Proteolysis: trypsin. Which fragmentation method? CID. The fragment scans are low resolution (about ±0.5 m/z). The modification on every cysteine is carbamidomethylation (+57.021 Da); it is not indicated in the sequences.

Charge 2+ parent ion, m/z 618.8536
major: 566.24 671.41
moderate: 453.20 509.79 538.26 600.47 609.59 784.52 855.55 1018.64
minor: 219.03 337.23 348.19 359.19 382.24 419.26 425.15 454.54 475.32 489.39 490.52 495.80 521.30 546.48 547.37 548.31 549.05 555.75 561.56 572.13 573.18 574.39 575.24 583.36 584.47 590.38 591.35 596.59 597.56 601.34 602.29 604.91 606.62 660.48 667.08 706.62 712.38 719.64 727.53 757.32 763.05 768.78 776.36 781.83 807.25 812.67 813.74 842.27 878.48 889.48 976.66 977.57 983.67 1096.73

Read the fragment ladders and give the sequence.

Precursor: m/z 618.8536; charge: 2+; neutral mass: 1235.693 Da.

Stepping through the y ions from the C-terminus, beginning from water plus a proton (19.018):
y(n) 348.19: +329.17 = unidentified residues
y(n) 574.39: +226.20 = a gap that fits E + P, or L/I + L/I (order open)
y(n) 671.41: +97.02 = P
y(n) 784.52: +113.11 = L/I
y(n) 855.55: +71.03 = A
y(n) 1018.64: +163.09 = Y
From the last y ion up to MH+: 218.06 = a gap that fits A + F, or A + M(+15.99), or M + S (order open)

b ions in order from the N-terminus, measured from a proton (1.007):
b2 219.03: +218.02 = a gap that fits A + F, or A + M(+15.99), or M + S (order open)
b3 382.24: +163.21 = Y
b4 453.20: +70.96 = A
b5 566.24: +113.04 = L/I
b7 776.36: +210.12 = a gap that fits L/I + P (order open)
b8 889.48: +113.12 = L/I
b9 976.66: +87.18 = S
Last b ion to whole peptide (MH+, less water): 242.03 = a gap that fits E + L/I, or K/Q + N (order open)

The complement of y 574.39 lies 113.04 from b 776.36: L/I

Result: [218.02]YALPLLS[242.03], incomplete where a mass is shown. L = Leu or Ile.

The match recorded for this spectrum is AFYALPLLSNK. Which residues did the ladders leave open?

AF accounts for the 218.02 gap (calc. 218.106).
NK accounts for the 242.03 gap (calc. 242.138).
Peptide mass: 1235.691 Da (calculated).

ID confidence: 99%
Peak assignments: {"b2": 219.03, "y3": 348.19, "b3": 382.24, "a4": 425.15, "b4": 453.20, "y9^2": 509.79, "a5": 538.26, "b5": 566.24, "y5": 574.39, "y10^2": 583.36, "precursor-H2O^2": 609.59, "y6": 671.41, "b7": 776.36, "y7": 784.52, "y8": 855.55, "b8": 889.48, "b9": 976.66, "y9": 1018.64}